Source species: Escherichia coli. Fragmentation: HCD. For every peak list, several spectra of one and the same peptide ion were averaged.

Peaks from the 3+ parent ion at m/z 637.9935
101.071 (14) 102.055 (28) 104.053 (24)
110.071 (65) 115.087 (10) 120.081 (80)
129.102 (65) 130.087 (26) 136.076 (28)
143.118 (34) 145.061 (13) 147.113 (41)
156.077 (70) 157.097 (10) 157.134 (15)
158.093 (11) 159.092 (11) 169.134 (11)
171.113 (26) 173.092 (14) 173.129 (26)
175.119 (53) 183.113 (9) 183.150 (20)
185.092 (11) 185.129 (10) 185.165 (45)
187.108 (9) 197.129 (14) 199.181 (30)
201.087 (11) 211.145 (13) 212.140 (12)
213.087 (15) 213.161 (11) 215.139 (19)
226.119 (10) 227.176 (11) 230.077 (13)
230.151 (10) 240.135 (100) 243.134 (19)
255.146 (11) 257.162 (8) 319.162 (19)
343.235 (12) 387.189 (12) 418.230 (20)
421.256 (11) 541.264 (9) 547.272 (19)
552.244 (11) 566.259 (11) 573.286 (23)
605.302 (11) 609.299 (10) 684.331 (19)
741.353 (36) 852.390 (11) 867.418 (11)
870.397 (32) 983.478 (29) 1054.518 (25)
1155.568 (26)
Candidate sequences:
* GSLISGLETALEGHEVGDK, 0.99
Modified residues: none; Calculated mass: 1910.9585 Da; Explained intensity: 41%; Protein's organism: Escherichia coli; Residues whose order the peaks leave open: G1-S2, L3-E8, G17-D18
Ion assignments:
101.071 (14)(?) 102.055 (28)(imm(E)) 104.053 (24)(?)
110.071 (65)(imm(H)) 115.087 (10)(?) 120.081 (80)(?)
129.102 (65)(y1-H2O) 130.087 (26)(y1-NH3) 136.076 (28)(?)
143.118 (34)(?) 145.061 (13)(b2) 147.113 (41)(y1)
156.077 (70)(?) 157.097 (10)(?) 157.134 (15)(?)
158.093 (11)(?) 159.092 (11)(?) 169.134 (11)(?)
171.113 (26)(?) 173.092 (14)(?) 173.129 (26)(?)
175.119 (53)(?) 183.113 (9)(?) 183.150 (20)(?)
185.092 (11)(?) 185.129 (10)(?) 185.165 (45)(?)
187.108 (9)(?) 197.129 (14)(?) 199.181 (30)(?)
201.087 (11)(?) 211.145 (13)(?) 212.140 (12)(?)
213.087 (15)(?) 213.161 (11)(?) 215.139 (19)(?)
226.119 (10)(?) 227.176 (11)(?) 230.077 (13)(?)
230.151 (10)(a3) 240.135 (100)(b3-H2O) 243.134 (19)(?)
255.146 (11)(?) 257.162 (8)(?) 319.162 (19)(y3)
343.235 (12)(?) 387.189 (12)(internal-SGLE) 418.230 (20)(y4)
421.256 (11)(?) 541.264 (9)(?) 547.272 (19)(y5)
552.244 (11)(?) 566.259 (11)(?) 573.286 (23)(?)
605.302 (11)(?) 609.299 (10)(?) 684.331 (19)(y6)
741.353 (36)(y7) 852.390 (11)(y8-H2O) 867.418 (11)(?)
870.397 (32)(y8) 983.478 (29)(y9) 1054.518 (25)(y10)
1155.568 (26)(y11)